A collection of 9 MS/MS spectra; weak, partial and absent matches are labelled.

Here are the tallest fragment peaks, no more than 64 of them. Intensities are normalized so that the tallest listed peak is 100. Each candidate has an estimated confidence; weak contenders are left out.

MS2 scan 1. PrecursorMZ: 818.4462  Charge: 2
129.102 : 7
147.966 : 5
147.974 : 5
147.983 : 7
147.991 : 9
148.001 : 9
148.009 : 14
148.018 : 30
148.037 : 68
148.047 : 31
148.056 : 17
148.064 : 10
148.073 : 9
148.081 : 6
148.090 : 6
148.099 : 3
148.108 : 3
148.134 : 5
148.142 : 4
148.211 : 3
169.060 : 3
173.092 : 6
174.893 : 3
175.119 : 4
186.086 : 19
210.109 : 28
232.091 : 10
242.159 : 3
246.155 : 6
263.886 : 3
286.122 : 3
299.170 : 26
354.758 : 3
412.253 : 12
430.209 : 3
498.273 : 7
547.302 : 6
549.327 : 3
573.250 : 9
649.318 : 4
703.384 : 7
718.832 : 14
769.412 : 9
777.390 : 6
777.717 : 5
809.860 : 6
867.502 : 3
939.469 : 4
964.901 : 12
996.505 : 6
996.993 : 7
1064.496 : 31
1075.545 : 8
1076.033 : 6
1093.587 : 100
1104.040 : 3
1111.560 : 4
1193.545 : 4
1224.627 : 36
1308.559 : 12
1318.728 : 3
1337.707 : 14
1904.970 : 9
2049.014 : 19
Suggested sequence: GQILMPNIGYGSNK(+8.01)K(+8.01) (80%)
Observed mass: 1634.878 Da
Peaks accounted for:
b2-NH3	169.06
b2	186.09
b3	299.17
b4	412.25
y10^2	547.30
y5	549.33
y7	769.41
y10	1093.59
y11	1224.63
y12	1337.71

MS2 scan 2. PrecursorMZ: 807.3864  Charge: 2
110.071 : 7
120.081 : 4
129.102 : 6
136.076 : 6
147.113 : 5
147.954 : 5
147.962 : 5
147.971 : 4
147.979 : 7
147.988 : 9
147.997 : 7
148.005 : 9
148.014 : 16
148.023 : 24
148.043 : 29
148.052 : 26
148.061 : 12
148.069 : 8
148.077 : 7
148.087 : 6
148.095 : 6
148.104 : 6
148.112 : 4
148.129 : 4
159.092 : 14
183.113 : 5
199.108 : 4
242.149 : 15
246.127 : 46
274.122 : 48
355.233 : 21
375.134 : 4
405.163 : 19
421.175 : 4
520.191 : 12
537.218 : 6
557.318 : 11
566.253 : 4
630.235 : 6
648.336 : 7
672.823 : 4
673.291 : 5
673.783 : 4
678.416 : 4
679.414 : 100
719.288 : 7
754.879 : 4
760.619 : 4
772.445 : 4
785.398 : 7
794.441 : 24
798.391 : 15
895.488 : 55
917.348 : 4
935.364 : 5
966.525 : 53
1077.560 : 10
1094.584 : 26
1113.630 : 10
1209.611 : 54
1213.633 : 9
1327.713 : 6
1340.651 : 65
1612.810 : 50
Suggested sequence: C(+57.02)LMDQATDPNILGR(+10.01) (99%)
Modified residues: carbamidomethylation on C1 and a heavy SILAC label on R14
Protein: DNA-dependent protein kinase catalytic subunit (PRKDC, P78527)
Protein positions: 4106-4119
Observed mass: 1612.758 Da
Peaks accounted for:
y2	242.15
a2	246.13
b2	274.12
y3	355.23
internal MDQ	375.13
b3	405.16
b4	520.19
b5-H2O	630.24
y6	679.41
b6	719.29
y7	794.44
y8	895.49
b8-H2O	917.35
b8	935.36
y9	966.53
y10-NH3	1077.56
y10	1094.58
y11	1209.61
y12	1340.65

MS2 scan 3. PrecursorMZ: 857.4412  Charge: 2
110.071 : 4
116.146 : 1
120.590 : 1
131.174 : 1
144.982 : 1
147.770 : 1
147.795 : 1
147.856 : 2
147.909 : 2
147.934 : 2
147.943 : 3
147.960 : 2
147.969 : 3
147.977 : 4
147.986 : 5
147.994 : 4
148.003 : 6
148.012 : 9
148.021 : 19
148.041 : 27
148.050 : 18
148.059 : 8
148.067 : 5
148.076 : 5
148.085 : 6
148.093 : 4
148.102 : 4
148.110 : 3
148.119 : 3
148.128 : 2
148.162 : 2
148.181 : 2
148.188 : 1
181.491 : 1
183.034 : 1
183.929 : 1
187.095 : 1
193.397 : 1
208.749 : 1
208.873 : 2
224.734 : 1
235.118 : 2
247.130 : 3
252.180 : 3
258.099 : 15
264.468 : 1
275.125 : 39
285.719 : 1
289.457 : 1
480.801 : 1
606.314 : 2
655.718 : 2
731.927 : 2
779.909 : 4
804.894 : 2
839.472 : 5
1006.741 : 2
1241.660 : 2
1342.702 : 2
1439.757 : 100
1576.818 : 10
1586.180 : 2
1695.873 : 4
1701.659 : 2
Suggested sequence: HHPTTLAVGIC(+57.02)SPASR(+10.01) (35%)
Observed mass: 1712.868 Da
Peaks accounted for:
imm. H	110.07
internal HP	235.12
a2	247.13
b2	275.13
y15-H2O^2	779.91
y12	1241.66
y13	1342.70
y14	1439.76
y15	1576.82

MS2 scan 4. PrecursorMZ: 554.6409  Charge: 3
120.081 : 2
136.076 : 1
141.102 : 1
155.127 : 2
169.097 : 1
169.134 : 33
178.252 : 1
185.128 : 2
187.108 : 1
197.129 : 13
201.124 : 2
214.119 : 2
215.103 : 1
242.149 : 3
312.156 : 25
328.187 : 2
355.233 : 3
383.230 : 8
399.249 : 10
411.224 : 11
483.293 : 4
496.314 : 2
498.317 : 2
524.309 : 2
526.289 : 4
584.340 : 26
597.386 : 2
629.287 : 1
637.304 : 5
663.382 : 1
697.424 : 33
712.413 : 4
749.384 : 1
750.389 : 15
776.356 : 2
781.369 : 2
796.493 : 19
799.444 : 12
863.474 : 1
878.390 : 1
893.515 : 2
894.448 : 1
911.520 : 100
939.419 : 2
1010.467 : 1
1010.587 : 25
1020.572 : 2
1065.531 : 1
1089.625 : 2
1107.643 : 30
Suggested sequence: K(+8.01)AQDEGLLSDVVPFK(+8.01) (90%)
Modified residues: a heavy SILAC label on K1 and a heavy SILAC label on K15
Protein: Trifunctional enzyme subunit beta, mitochondrial (HADHB, P55084)
Protein positions: 254-268
Observed mass: 1660.901 Da
Peaks accounted for:
imm. F	120.08
y1	155.13
y3	399.25
y4	498.32
y5	597.39
b6	637.30
y6	712.41
b7	750.39
y7	799.44
b8	863.47
b10	1065.53

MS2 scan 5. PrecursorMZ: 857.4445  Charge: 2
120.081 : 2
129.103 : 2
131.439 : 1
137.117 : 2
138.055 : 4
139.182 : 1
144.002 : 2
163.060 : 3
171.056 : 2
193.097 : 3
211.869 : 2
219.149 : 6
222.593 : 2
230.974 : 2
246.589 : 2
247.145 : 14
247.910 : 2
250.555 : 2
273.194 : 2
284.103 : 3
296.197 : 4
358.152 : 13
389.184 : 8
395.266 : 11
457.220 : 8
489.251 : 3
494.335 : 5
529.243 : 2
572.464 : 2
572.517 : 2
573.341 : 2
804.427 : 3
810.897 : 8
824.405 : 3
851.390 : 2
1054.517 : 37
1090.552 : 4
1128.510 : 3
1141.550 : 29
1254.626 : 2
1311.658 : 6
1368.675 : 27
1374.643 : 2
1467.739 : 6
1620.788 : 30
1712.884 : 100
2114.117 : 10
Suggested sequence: VFVGGLSPDTSEEQIK(+8.01) (90%)
Modified residues: a heavy SILAC label on K16
Protein: Heterogeneous nuclear ribonucleoprotein D-like (HNRNPDL, O14979)
Protein positions: 235-250
Observed mass: 1712.874 Da
Peaks accounted for:
imm. F	120.08
y1-H2O	137.12
a2	219.15
b2	247.15
b6	573.34
y9	1054.52
y10	1141.55
y11	1254.63
y12	1311.66
y13	1368.68
y14	1467.74

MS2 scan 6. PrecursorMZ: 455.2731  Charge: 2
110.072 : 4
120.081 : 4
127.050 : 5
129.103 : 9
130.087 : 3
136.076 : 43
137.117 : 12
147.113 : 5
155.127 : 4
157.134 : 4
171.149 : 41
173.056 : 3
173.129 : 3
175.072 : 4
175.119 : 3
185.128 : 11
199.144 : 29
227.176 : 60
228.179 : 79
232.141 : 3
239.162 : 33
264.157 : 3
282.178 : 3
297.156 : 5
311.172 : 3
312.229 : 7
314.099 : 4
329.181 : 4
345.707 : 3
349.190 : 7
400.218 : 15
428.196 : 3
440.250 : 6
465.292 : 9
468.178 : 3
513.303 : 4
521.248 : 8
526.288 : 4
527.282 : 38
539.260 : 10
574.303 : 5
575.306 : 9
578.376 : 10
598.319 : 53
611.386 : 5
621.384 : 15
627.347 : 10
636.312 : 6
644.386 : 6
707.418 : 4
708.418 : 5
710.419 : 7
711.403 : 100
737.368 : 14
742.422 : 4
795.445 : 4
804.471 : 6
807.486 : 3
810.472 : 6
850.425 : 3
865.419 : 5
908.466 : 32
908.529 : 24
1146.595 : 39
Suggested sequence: VVLASASPR(+10.01) (99%)
Modified residues: a heavy SILAC label on R9
Protein: Probable bifunctional dTTP/UTP pyrophosphatase/methyltransferase protein (ASMTL, O95671)
Protein positions: 15-23
Observed mass: 908.532 Da
Peaks accounted for:
a2	171.15
y1	185.13
b2	199.14
y2	282.18
b3	312.23
y4	440.25
y5	527.28
y6	598.32
y7	711.40
y8	810.47

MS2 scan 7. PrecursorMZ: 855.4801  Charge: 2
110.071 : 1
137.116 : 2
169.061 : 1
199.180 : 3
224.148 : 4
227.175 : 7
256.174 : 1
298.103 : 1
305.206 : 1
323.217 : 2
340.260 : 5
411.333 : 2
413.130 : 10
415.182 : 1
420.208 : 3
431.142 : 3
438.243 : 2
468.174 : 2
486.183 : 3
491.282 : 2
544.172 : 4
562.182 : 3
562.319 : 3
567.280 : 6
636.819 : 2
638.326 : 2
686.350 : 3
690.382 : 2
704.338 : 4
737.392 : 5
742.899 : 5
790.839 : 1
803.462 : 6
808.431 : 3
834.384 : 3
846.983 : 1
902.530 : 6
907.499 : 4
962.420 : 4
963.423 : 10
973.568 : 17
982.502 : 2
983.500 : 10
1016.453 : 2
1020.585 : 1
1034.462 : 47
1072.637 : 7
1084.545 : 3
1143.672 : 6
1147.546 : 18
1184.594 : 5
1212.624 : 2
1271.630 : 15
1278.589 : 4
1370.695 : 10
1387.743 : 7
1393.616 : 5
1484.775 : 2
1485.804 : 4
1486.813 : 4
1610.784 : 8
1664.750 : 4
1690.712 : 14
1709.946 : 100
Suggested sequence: SK(+8.01)VDEAVAVLQAHQAK(+8.01) (99%)
Modified residues: a heavy SILAC label on K2 and a heavy SILAC label on K16
Observed mass: 1708.946 Da
Peaks accounted for:
imm. H	110.07
y1-H2O	137.12
b2	224.15
b3-H2O	305.21
b3	323.22
internal VDEA	415.18
b4	438.24
y4	491.28
y5	562.32
b6	638.33
y6	690.38
b7	737.39
b14^2	742.90
y7	803.46
b8	808.43
y8	902.53
b9	907.50
y9	973.57
b10	1020.59
y10	1072.64
y11	1143.67
y13	1387.74
y14	1486.81
p	1709.95

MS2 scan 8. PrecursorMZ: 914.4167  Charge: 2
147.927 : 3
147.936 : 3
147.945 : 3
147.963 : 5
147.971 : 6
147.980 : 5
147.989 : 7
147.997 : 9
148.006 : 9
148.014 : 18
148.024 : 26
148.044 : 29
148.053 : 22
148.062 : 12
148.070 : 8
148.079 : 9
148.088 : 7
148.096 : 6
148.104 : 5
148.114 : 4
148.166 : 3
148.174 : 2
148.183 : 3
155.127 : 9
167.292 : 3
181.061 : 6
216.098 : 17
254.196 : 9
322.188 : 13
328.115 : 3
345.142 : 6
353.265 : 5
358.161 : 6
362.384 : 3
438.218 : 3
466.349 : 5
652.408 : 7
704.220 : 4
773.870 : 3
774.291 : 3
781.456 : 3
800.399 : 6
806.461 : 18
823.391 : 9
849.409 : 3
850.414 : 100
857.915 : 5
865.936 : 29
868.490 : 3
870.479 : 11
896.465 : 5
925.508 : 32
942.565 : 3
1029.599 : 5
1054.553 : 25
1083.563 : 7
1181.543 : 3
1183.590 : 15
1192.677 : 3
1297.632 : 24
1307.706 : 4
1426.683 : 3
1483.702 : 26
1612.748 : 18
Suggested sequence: SQEGENEEGSEGELVVK(+8.01) (99%)
Modified residues: a heavy SILAC label on K17
Protein: Phosphatidylinositol 3,4,5-trisphosphate 5-phosphatase 1 (INPP5D, Q92835)
Protein positions: 763-779
Observed mass: 1826.819 Da
Peaks accounted for:
y1	155.13
b2	216.10
y2	254.20
b3-NH3	328.12
b3	345.14
y3	353.27
y4	466.35
y6	652.41
b7	774.29
y7	781.46
y8	868.49
y9	925.51
y10	1054.55
y11	1183.59
y12	1297.63
y13	1426.68
y14	1483.70
y15	1612.75

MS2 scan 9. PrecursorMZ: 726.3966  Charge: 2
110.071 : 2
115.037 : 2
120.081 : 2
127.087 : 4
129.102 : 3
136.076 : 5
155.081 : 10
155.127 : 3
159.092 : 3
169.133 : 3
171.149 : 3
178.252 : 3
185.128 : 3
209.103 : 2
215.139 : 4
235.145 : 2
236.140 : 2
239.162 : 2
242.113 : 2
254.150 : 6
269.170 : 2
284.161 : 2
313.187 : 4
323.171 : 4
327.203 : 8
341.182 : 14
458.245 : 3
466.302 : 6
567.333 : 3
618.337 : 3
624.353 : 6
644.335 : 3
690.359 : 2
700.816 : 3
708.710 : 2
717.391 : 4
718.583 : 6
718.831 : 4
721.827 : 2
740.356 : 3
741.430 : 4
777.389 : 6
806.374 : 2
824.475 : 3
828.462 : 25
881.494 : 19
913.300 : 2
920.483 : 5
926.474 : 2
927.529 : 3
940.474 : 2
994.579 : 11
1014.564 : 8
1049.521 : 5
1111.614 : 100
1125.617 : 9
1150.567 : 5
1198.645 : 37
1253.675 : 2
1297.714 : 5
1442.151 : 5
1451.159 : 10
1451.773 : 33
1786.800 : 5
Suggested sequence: GPVSPSVSFQPLAR(+10.01) (99%)
Modified residues: a heavy SILAC label on R14
Protein: Mitochondrial antiviral-signaling protein (MAVS, Q7Z434)
Protein positions: 219-232
Observed mass: 1450.779 Da
Peaks accounted for:
imm. F	120.08
a2	127.09
b2	155.08
y1	185.13
b3-H2O	236.14
b3	254.15
internal PVS	284.16
a4	313.19
b4-H2O	323.17
b4	341.18
y4	466.30
p-H2O^2	717.39
y6	741.43
y7	828.46
y8	927.53
y9	1014.56
y10	1111.61
y11	1198.65
y12	1297.71

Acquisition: Organism: Homo sapiens. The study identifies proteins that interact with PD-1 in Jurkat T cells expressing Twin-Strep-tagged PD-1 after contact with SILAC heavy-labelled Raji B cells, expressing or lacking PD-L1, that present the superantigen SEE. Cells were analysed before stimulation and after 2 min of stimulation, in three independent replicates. The protease used was trypsin. Spectra were acquired on Orbitrap Fusion Lumos. The peak lists were processed by MaxQuant, which moves fragments of known charge to their 1+ m/z.